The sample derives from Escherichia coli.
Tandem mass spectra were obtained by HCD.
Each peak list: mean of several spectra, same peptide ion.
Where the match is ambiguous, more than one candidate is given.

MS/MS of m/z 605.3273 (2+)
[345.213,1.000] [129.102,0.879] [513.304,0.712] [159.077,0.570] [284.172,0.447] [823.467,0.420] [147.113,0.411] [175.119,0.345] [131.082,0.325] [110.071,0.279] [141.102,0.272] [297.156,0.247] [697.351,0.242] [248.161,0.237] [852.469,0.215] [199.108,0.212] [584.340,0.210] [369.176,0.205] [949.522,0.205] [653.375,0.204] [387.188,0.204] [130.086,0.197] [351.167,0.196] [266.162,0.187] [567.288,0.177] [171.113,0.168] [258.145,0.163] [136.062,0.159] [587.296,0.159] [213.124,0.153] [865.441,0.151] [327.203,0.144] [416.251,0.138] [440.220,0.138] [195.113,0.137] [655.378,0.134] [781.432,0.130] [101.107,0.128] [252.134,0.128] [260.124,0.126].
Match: KEEPAAAPAPTK (0.99)
Mods: none
Molecular formula: C53H88N14O18
From protein: Large-conductance mechanosensitive channel (mscL, P0A742)
Location: 106-117
Species: Escherichia coli
Order not fixed by the main ion series: K1-E2, P4-A5
Fragment matches:
101.107	a1
129.102	y1-H2O
130.086	y1-NH3
147.113	y1
171.113	int. PT-CO
199.108	int. PT
248.161	y2
258.145	b2
327.203	y3-H2O
345.213	y3
369.176	b3-H2O
387.188	b3
416.251	y4
513.304	y5
584.340	y6
655.378	y7
697.351	b7
823.467	y9
865.441	b9